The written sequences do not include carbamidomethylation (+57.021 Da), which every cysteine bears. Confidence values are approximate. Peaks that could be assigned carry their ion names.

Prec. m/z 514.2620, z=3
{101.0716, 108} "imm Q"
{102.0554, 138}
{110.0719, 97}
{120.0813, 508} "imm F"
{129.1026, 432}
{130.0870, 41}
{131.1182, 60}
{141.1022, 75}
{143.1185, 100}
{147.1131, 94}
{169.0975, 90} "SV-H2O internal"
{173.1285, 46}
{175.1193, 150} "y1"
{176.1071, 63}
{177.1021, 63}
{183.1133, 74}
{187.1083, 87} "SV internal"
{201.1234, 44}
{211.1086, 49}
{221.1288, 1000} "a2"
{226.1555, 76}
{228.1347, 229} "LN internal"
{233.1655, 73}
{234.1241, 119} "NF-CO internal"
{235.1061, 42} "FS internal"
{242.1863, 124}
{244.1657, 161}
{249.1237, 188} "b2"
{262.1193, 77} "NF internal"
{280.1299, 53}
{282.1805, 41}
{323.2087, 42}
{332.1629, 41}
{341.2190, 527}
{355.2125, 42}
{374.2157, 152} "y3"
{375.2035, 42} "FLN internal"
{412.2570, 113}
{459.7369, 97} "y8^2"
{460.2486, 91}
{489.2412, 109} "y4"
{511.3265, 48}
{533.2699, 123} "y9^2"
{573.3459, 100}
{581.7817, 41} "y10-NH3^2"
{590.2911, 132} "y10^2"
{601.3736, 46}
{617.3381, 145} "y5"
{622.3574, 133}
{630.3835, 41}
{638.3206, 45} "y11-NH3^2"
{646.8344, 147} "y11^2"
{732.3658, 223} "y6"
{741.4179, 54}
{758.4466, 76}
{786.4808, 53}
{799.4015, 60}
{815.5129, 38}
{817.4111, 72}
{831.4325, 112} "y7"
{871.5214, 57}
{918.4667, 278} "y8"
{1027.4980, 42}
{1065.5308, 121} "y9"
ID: TFLNFSVDKDAQR - 0.99
Monoisotopic mass: 1539.7682 Da; Precursor error: -2.6 ppm; Share of listed intensity explained: 55%; Source protein: Annexin A9 (ANXA9, O76027); Residues: 37-49; Species: Homo sapiens; Order not fixed by the main ion series: T1-F2, A11-Q12

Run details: Sample from Homo sapiens. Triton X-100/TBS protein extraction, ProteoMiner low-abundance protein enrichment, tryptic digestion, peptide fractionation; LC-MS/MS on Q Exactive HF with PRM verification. Recorded for this sample: material: liver tissue; method: LC-MS/MS, Q Exactive HF. Peptides were produced with trypsin as the protease. Fragmentation by HCD.